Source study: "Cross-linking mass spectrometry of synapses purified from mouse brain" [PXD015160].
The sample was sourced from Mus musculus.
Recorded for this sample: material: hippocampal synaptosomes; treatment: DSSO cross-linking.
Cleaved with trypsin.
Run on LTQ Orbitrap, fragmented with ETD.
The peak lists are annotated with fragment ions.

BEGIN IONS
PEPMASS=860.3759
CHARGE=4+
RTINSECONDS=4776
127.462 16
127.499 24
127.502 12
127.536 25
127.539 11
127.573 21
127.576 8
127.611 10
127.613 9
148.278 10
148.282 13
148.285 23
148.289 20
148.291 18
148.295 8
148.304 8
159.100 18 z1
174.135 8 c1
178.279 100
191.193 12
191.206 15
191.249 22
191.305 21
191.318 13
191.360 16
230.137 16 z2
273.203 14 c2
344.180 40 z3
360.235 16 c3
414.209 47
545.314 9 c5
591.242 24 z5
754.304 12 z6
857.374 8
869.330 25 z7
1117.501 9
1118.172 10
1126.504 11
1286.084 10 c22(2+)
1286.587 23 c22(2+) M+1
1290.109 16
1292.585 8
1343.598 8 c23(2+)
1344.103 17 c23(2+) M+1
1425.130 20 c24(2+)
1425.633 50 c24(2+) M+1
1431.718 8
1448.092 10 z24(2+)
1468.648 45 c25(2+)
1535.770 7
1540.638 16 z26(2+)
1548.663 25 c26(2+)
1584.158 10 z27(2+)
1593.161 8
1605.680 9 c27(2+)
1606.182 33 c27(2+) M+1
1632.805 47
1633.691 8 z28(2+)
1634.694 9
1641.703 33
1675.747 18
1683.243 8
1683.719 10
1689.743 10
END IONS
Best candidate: RVSQGHNGDLYFSNVM[Oxidation]LQDM[Oxidation]QTDYSC[Carbamidomethyl]NAR (prob. 90%)
Modifications: oxidation on M16, oxidation on M20 and carbamidomethylation on C26
Precursor mass error: -2.3 ppm
Share of listed intensity explained: 40%
Bonds covered: 11 of 28
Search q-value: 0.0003
Precursor neutral mass: 3437.474 Da
Residues whose order the peaks leave open: Q4-G5, H6-T22